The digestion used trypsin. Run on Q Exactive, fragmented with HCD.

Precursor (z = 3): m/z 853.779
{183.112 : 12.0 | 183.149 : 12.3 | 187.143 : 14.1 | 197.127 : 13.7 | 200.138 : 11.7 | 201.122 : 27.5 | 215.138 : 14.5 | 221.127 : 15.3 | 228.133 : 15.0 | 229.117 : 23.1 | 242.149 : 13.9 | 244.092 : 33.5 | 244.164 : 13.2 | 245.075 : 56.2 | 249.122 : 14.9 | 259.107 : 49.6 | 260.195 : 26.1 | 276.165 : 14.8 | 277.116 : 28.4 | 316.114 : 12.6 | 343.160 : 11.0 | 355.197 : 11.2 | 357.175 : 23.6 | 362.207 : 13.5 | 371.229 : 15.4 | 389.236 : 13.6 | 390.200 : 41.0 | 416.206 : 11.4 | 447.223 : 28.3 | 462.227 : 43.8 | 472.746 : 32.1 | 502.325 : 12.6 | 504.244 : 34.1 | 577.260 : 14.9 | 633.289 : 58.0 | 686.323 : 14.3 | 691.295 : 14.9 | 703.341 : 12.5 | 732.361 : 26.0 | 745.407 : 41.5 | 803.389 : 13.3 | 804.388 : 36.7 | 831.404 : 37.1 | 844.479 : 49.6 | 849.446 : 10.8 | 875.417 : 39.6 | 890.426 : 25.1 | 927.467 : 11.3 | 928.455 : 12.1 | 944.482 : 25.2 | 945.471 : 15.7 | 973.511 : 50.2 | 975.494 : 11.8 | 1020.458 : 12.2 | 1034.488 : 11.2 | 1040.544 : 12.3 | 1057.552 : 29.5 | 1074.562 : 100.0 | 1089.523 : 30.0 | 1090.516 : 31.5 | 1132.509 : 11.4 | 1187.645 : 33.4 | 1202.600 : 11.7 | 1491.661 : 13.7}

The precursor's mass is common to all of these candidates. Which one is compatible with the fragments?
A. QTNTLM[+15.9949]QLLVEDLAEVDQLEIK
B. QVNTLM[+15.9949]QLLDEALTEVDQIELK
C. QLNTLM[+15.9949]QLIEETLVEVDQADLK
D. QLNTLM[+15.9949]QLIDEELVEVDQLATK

QVNTLM[+15.9949]QLLDEALTEVDQIELK, option B. Matching b and y ions: 6 for A, 13 for B, 2 for C and 1 for D.

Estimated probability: 99%
Fragment assignments:
200.138: a2
228.133: b2
260.195: y2
316.114: int. DEA
343.160: int. VDQ
357.175: int. DQI
371.229: y3-H2O
389.236: y3
502.325: y4
686.323: b6-NH3
703.341: b6
745.407: y6
831.404: b7
844.479: y7
927.467: b8-NH3
944.482: b8
973.511: y8
1040.544: b9-NH3
1057.552: b9
1074.562: y9
1187.645: y10